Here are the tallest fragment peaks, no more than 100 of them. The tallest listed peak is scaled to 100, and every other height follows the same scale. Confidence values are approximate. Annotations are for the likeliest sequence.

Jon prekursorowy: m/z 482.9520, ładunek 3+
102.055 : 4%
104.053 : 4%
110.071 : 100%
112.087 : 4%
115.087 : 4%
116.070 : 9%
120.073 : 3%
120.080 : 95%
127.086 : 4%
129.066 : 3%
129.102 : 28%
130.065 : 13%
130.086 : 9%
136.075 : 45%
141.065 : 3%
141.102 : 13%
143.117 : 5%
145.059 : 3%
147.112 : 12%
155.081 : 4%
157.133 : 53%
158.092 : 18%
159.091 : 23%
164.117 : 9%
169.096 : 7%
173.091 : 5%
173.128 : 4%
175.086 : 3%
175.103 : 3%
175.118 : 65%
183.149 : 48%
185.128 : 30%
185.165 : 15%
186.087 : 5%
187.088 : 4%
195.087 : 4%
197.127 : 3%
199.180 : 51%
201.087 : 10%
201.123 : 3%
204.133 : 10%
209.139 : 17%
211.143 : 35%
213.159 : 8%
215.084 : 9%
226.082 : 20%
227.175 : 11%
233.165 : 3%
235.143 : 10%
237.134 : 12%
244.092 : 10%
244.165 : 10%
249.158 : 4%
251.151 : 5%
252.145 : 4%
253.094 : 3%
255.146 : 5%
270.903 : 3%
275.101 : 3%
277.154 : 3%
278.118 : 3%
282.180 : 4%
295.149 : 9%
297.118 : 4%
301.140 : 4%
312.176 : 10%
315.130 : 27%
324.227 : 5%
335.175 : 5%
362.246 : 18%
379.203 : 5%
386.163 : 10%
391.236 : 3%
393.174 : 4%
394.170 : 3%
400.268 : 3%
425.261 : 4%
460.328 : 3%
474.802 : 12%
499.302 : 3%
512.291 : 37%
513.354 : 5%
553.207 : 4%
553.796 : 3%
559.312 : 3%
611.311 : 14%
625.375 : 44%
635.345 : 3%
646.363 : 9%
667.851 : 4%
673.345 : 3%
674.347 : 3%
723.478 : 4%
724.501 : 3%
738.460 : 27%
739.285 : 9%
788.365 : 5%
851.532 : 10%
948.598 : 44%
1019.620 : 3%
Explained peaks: [(175.118, "y1 +R"), (312.176, "y2 +H"), (425.261, "y3 +L"), (512.291, "y4 +S"), (625.375, "y5 +L"), (738.460, "y6 +I"), (948.598, "y8 +PL"), (474.802, "y8++"), (1019.620, "y9 +A"), (185.128, "b2 +IA"), (158.092, "y1-NH3"), (295.149, "y2-NH3"), (157.133, "a2"), (282.180, "internal APL"), (297.118, "internal AEN-H2O"), (315.130, "internal AEN"), (324.227, "internal PLI"), (386.163, "internal AENA"), (102.055, "E immonium"), (110.071, "H immonium"), (112.087, "R-NH3 immonium")]
Peptide: IAENAPLILSLHR (prob. 99%)
Modified residues: none
Precursor error: -0.9 ppm
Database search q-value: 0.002
Protein match: Adenylosuccinate synthetase (purA, A0ABX6EM86)
Precursor neutral mass: 1445.834 Da

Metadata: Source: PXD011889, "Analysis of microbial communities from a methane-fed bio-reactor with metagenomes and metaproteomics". Experimental condition: organism: bioreactor microbial community (Methylocystis, Pseudoxanthomonas, Meiothermus); treatment: methane with selenate as electron acceptor. Digested with trypsin. Setup: Q Exactive Plus, HCD.